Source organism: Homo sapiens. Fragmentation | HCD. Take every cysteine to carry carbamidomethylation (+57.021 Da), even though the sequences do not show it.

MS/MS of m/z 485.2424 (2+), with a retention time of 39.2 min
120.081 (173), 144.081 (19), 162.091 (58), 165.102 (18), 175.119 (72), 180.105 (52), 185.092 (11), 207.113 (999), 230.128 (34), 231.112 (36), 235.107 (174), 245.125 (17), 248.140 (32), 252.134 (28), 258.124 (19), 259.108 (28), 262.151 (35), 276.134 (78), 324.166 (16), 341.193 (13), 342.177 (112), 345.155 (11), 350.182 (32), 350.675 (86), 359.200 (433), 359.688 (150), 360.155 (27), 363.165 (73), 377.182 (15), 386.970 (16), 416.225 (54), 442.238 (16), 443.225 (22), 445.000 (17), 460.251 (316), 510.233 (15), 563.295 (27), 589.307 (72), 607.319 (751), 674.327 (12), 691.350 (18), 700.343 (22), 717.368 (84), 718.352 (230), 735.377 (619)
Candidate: SFQFTPSR 99%
Chemical formula: C44H64N12O13
Error: -1.4 ppm
Explained intensity: 85%
Marked peaks:
120.081 173 imm F
144.081 19 none
162.091 58 none
165.102 18 none
175.119 72 y1
180.105 52 none
185.092 11 int(PS)
207.113 999 a2
230.128 34 none
231.112 36 none
235.107 174 b2
245.125 17 y2-NH3
248.140 32 int(FQ-CO)
252.134 28 none
258.124 19 none
259.108 28 none
262.151 35 y2
276.134 78 int(FQ)
324.166 16 none
341.193 13 y3-H2O
342.177 112 y3-NH3
345.155 11 b3-H2O
350.182 32 none
350.675 86 none
359.200 433 y3
359.688 150 none
360.155 27 none
363.165 73 b3
377.182 15 int(QFT)
386.970 16 none
416.225 54 none
442.238 16 y4-H2O
443.225 22 y4-NH3
445.000 17 none
460.251 316 y4
510.233 15 b4
563.295 27 none
589.307 72 y5-H2O
607.319 751 y5
674.327 12 none
691.350 18 none
700.343 22 none
717.368 84 y6-H2O
718.352 230 y6-NH3
735.377 619 y6